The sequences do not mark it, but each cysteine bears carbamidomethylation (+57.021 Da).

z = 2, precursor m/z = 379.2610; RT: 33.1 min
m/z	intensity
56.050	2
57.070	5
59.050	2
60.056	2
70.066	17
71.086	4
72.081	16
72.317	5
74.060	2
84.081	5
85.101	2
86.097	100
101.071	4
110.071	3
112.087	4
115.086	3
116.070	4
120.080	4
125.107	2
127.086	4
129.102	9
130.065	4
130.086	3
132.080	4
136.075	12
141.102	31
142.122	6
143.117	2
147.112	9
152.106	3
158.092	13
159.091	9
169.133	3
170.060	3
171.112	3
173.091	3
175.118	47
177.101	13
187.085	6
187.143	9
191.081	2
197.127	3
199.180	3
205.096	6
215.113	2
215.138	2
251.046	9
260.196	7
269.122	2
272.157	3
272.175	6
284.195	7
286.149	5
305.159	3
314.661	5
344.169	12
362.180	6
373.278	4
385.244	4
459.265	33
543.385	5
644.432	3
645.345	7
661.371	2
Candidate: LTAVLIK
Confidence: 95%
Mods: none; Cleavages seen: 5 of 6; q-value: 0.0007; Source protein: Putative (Glutamate-ammonia-ligase) adenylyltransferase, subunit A (Modular protein) (NITMOv2_1289, A0A0K2GAU2); Species: Nitrospira moscoviensis; Observed mass: 756.507 Da; Order taken from the database: A3-V4
Peaks accounted for: y1 147.112, y2 260.196, y3 373.278, y5 543.385, y6 644.432, b2 215.138, b4 385.244, y1-H2O 129.102, y1-NH3 130.086, b2-H2O 197.127, a2 187.143, int. AVL 284.195, V immonium 72.081, T immonium 74.060, K-NH3 immonium 84.081, L/I immonium 86.097

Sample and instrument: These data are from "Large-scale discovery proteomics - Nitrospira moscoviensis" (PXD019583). The sample originates from Nitrospira moscoviensis. Sample conditions: run type: fraction series; strain: M-1; genome: NZ_CP011801.1; material: cells; medium: NOB mineral salts medium with nitrite; setting: membrane bioreactor, steady state; extract: soluble protein fraction, high pH reversed-phase fractionated; fraction: high pH fraction 6. Proteolysis was carried out with trypsin. Measured on Q Exactive.